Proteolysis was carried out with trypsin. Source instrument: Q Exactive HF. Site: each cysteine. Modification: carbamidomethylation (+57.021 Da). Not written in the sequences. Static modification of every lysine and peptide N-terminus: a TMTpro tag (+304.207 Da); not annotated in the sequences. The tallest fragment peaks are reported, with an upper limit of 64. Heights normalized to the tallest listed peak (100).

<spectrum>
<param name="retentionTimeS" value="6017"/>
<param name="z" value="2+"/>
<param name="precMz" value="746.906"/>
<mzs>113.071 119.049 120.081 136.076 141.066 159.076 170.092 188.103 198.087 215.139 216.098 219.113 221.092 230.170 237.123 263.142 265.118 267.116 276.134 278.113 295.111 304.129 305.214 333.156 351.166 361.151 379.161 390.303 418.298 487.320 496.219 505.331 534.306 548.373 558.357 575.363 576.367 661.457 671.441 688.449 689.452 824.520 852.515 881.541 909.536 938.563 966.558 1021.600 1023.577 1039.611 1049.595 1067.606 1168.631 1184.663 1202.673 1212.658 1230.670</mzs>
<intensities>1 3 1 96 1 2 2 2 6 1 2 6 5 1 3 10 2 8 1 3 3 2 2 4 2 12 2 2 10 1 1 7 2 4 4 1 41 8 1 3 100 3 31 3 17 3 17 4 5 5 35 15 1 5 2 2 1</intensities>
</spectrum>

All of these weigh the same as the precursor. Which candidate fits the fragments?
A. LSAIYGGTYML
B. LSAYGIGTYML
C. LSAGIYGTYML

A
b and y ions matched in the spectrum: 10 for A, 8 for B and 8 for C.

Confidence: firm, 99%
Peak labels: 136.076 [imm. Y], 141.066 [internal-SA-H2O], 159.076 [internal-SA], 198.087 [internal-GGT-H2O], 216.098 [internal-GGT], 221.092 [internal-YG], 237.123 [internal-TY-CO], 263.142 [y2], 265.118 [internal-TY], 267.116 [internal-YM-CO], 278.113 [internal-YGG], 295.111 [internal-YM], 305.214 [tag ion], 379.161 [internal-YGGT], 390.303 [a1], 418.298 [b1], 487.320 [b2-H2O], 505.331 [b2], 548.373 [a3], 558.357 [b3-H2O], 576.367 [b3], 661.457 [a4], 671.441 [b4-H2O], 689.452 [b4], 824.520 [a5], 852.515 [b5], 881.541 [a6], 909.536 [b6], 938.563 [a7], 966.558 [b7], 1039.611 [a8], 1049.595 [b8-H2O], 1067.606 [b8], 1202.673 [a9], 1212.658 [b9-H2O], 1230.670 [b9]